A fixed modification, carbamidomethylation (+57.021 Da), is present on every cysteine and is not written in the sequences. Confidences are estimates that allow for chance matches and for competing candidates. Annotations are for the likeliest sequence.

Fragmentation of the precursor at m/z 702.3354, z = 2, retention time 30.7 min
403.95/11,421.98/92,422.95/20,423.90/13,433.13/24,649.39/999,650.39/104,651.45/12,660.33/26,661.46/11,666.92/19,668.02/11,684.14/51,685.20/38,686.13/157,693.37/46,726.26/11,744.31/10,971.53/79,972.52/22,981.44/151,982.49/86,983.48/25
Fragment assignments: {"y6+": 660.33, "y9+": 971.53, "b4+": 433.13, "b7+": 744.31, "precursor-H2O++": 693.37, "y6+ isotope": 661.46, "y9+ isotope": 972.52}
Peptide: TDDTPDVSQVQAK (90%)
Molecular formula: C57H94N16O25 | Intensity explained: 11% | Bonds covered: 2 of 12 | Measured neutral mass: 1402.656 Da

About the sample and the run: The proteins underwent trypsin digestion. Precursor fragmentation: CID. Fragment tolerance: 0.5 m/z.